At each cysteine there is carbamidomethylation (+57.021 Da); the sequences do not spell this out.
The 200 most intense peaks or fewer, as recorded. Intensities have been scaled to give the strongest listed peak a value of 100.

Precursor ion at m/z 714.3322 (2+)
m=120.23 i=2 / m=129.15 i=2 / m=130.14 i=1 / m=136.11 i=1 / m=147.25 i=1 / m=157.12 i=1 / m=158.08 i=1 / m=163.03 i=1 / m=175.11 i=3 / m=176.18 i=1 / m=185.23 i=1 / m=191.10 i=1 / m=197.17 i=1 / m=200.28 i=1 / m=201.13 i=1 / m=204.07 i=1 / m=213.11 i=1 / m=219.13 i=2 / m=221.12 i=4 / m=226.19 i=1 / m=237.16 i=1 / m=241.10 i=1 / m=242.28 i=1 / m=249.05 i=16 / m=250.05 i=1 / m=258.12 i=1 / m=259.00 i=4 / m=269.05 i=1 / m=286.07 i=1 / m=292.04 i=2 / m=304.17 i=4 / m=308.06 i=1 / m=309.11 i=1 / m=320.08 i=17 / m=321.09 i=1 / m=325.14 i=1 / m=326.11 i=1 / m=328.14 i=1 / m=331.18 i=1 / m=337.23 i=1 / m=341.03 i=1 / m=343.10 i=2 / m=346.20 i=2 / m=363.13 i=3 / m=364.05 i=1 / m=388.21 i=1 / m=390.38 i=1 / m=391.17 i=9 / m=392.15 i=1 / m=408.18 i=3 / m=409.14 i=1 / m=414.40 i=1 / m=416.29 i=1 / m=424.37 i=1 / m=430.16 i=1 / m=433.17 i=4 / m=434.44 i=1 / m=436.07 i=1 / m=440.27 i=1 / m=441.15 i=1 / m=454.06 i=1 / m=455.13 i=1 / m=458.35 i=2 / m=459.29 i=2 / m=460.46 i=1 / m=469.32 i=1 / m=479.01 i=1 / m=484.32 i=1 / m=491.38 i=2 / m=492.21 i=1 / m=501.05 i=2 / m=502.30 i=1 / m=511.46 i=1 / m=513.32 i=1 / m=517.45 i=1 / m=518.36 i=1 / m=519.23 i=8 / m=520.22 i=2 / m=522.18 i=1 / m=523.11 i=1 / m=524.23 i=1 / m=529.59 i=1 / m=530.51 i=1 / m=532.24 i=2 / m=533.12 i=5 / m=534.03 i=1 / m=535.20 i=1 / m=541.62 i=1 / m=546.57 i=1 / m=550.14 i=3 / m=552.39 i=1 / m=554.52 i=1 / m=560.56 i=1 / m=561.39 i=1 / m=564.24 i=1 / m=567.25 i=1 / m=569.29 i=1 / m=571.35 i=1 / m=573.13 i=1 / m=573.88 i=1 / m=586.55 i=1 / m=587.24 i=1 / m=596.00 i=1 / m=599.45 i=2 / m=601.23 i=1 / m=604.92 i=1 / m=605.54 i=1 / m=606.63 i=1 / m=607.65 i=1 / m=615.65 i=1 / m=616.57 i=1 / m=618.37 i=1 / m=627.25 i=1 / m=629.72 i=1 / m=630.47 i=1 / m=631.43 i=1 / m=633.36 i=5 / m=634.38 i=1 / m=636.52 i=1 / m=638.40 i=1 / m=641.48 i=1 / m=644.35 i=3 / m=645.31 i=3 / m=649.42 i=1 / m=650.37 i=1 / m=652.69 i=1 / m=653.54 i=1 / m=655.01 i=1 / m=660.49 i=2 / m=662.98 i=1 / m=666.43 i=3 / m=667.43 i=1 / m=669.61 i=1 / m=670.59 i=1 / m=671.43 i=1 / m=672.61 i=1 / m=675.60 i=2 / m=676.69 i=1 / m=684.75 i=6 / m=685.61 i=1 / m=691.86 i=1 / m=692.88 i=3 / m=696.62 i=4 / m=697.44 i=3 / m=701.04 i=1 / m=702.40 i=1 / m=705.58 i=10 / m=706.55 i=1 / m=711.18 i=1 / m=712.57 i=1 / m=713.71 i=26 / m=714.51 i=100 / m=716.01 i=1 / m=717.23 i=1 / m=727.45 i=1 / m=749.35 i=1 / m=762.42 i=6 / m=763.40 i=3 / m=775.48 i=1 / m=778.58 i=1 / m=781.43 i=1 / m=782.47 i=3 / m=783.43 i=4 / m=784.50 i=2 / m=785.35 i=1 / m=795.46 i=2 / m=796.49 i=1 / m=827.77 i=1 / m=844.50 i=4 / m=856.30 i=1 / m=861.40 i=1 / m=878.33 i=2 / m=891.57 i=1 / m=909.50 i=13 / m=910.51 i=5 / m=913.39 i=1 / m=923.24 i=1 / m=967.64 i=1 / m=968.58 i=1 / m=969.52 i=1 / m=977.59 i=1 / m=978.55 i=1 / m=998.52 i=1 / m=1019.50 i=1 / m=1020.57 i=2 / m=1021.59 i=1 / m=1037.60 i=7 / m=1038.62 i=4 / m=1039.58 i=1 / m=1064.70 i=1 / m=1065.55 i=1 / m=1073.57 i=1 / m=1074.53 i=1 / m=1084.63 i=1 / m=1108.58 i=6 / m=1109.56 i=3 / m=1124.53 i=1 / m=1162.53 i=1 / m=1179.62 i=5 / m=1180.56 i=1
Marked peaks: y1 +R (175.11) | y2 +E (304.17) | y3 +E (433.17) | y4 +V (532.24) | y5 +T (633.36) | y6 +E (762.42) | y7 +F (909.50) | y8 +Q (1037.60) | y9 +A (1108.58) | y10 +A (1179.62) | b2 +[-17.0265]-QH (249.05) | b3 +A (320.08) | b4 +A (391.17) | b5 +Q (519.23) | b6 +F (666.43) | b7 +E (795.46) | b10 +TVE (1124.53) | y8-H2O (1019.50) | b5-NH3 (502.30) | b8-H2O (878.33) | a2 (221.12) | a4 (363.13) | parent-H2O 2+ (705.58) | imm. F (120.23) | b4 isotope (392.15) | b5 isotope (520.22) | y5 isotope (634.38) | b6 isotope (667.43) | y6 isotope (763.40) | b7 isotope (796.49) | y7 isotope (910.51) | y8 isotope (1038.62) | y9 isotope (1109.56) | y10 isotope (1180.56)
Possible identities: {"[-17.0265]-QHAAQFETVEER": "99%"}
Modifications: cyclisation to pyroglutamate on the N-terminus
Molecular formula: C61H90N18O22
Monoisotopic mass: 1426.6477 Da
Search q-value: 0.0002
Observed mass: 1426.650 Da
Order not fixed by the main ion series: Q1-H2

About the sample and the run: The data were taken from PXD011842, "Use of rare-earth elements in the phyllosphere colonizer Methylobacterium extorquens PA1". Organism of origin: Methylorubrum extorquens PA1. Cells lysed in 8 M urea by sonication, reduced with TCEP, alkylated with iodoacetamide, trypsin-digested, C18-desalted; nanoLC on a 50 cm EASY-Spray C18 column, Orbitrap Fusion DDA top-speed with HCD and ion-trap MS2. Sample details: strain: PA1; material: bacterial cells. Protease used: trypsin. Recorded with HCD fragmentation (instrument: Orbitrap Fusion). Fragment m/z values are accurate only to about 0.5.